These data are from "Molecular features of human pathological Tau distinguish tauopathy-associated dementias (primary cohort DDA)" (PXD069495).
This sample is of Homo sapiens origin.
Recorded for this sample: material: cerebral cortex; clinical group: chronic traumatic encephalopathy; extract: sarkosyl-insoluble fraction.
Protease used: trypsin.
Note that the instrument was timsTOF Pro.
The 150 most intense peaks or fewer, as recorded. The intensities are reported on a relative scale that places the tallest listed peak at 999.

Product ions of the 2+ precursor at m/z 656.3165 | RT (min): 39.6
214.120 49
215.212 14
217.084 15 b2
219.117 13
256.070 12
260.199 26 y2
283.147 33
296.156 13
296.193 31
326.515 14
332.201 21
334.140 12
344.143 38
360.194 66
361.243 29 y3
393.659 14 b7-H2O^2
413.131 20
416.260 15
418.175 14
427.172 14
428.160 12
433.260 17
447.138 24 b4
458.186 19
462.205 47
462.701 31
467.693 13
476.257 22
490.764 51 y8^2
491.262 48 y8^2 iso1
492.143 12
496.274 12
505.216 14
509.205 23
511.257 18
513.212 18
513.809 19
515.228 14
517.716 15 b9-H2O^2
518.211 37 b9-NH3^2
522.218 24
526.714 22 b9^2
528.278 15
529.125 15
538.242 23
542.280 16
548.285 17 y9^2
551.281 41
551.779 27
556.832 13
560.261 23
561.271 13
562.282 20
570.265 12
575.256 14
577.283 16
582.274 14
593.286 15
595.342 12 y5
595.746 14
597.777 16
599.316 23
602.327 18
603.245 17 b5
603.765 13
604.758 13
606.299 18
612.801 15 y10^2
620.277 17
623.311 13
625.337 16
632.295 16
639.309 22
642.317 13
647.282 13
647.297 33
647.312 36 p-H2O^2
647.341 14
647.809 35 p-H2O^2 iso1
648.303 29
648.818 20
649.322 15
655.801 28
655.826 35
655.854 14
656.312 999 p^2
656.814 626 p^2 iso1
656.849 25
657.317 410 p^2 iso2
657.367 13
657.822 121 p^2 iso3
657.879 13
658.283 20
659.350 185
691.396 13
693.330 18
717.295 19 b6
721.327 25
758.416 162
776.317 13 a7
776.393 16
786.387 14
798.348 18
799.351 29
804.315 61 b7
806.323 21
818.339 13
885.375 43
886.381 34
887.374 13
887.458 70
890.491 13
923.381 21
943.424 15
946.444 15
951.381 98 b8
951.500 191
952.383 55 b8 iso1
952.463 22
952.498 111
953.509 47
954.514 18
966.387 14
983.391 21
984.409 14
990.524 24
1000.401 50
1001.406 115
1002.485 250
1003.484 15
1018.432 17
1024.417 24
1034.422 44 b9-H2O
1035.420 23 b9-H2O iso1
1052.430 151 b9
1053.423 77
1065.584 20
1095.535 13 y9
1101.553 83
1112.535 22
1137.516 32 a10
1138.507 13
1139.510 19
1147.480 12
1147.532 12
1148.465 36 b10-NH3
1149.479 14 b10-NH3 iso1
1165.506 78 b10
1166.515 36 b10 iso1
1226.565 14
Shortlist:
- SEDDRNSFTLK, confident, 99%
Mods: none
Elemental formula: C54H86N16O22
Calculated monoisotopic mass: 1310.6103 Da
Backbone bonds with an ion: 10 of 10
Protein: Heat shock 70 kDa protein 4 (HSPA4, P34932)
Neutral mass: 1310.618 Da